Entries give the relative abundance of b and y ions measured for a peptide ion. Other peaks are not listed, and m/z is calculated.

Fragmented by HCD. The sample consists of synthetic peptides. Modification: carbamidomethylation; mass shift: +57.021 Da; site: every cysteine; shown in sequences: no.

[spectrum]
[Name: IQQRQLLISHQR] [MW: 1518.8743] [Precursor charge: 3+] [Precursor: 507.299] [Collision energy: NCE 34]
mass RA Annotation
175.1190 27.00 y1+
220.6219 6.00 y3++
242.1499 11.00 b2+
264.1379 13.00 y4++
303.1775 9.00 y2+
320.6799 11.00 y5++
327.6877 22.00 b5++
377.2219 3.00 y6++
384.2298 23.00 b6++
440.2365 22.00 y3+
440.7718 4.00 b7++
526.3096 6.00 b4+
527.2685 81.98 y4+
575.8438 6.00 y9++
639.8731 64.01 y10++
640.3525 100.00 y5+
654.3682 18.01 b5+
703.9024 64.01 y11++
753.4366 21.00 y6+
767.4523 25.00 b6+
866.5207 2.00 y7+
993.6204 3.00 b8+

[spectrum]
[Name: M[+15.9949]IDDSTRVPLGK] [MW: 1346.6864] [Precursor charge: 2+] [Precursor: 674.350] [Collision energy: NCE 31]
mass RA Annotation
147.1128 18.99 y1+
204.1343 60.99 y2+
261.1267 24.00 b2+
317.2183 8.00 y3+
376.1537 15.00 b3+
414.2711 68.02 y4+
418.1844 7.00 b7++
429.2638 6.00 y8++
467.7186 15.00 b8++
486.7773 13.00 y9++
491.1806 10.00 b4+
513.3395 10.00 y5+
516.2449 6.00 b9++
544.2908 12.00 y10++
572.7870 3.00 b10++
578.2126 2.00 b5+
600.8328 7.00 y11++
669.4406 8.00 y6+
770.4883 12.00 y7+
835.3615 16.00 b7+
857.5203 33.01 y8+
934.4299 36.01 b8+
972.5472 35.01 y9+
1087.5742 100.00 y10+
1144.5667 20.00 b10+
1200.6583 10.00 y11+
1201.5881 12.00 b11+

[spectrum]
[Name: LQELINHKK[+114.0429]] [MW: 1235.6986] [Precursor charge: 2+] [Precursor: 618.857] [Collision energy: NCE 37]
mass RA Annotation
242.1499 100.00 b2+
261.1557 54.98 y1+
371.1925 73.00 b3+
389.2507 98.00 y2+
526.3096 83.01 y3+
562.3146 11.00 y8++
640.3525 74.02 y4+
753.4366 56.01 y5+
866.5207 41.99 y6+
995.5632 60.01 y7+

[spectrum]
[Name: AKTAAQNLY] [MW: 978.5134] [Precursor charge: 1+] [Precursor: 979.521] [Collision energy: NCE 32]
mass RA Annotation
182.0812 4.00 y1+
200.1394 62.99 b2+
295.1652 11.00 y2+
301.1870 33.01 b3+
409.2082 13.00 y3+
443.2613 52.98 b5+
537.2667 21.00 y4+
571.3198 100.00 b6+
685.3628 85.01 b7+
798.4468 75.00 b8+
908.4836 7.00 y8+

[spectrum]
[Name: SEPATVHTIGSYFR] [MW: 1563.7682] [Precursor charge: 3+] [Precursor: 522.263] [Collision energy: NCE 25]
mass RA Annotation
217.0819 20.00 b2+
490.7511 2.00 y8++
540.2853 1.00 y9++
590.8091 6.00 y10++
626.3276 7.00 y11++
629.3042 8.00 y5+
674.8541 100.00 y12++
742.3882 4.00 y6+
843.4359 4.00 y7+
980.4948 5.00 y8+